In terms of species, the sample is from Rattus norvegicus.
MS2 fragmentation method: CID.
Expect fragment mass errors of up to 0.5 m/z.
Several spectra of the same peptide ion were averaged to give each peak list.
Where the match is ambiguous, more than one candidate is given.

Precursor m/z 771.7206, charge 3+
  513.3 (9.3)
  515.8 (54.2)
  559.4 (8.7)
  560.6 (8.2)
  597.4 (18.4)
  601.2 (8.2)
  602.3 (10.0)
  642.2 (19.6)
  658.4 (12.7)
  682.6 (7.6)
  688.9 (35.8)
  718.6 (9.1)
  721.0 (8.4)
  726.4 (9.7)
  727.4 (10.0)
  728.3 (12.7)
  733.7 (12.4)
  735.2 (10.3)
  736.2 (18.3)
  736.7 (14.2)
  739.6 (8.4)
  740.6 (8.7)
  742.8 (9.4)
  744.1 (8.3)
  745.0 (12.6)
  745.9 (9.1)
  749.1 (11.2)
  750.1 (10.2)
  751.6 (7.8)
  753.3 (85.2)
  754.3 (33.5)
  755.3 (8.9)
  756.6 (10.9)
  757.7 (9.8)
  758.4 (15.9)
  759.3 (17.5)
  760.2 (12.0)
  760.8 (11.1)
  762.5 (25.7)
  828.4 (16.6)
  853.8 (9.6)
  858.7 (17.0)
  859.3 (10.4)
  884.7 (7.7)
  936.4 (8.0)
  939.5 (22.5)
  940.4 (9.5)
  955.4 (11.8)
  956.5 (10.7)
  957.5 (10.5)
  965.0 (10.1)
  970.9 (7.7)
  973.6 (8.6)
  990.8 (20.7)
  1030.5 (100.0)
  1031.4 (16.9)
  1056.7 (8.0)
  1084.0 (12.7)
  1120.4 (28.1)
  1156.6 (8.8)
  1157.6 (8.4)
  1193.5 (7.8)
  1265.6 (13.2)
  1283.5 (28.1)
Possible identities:
* ATLVC(cam)LISDFYPSDVEVAWK (0.90)
Elemental formula: C107H161N23O32S; Calculated monoisotopic mass: 2312.1399 Da; Cleavages seen: 8 of 19; From protein: Ig lambda-2 chain C region (P20767); Residues: 23-42; Order not shown by the fragments: A1-V4, I7-S8, P12-W19
Annotation: y9++ (515.8), y10++ (597.4), b6+ (658.4), y12++ (728.3), b7-H2O+ (753.3), b7-H2O+ iso1 (754.3), y14++ or y7-H2O+ (828.4), y15++ (884.7), b17++ or b9-H2O+ (955.4), y16++ (965.0), b9+ (973.6), y9+ (1030.5), y9+ iso1 (1031.4), b19++ (1084.0), y10+ (1193.5), b11+ (1283.5)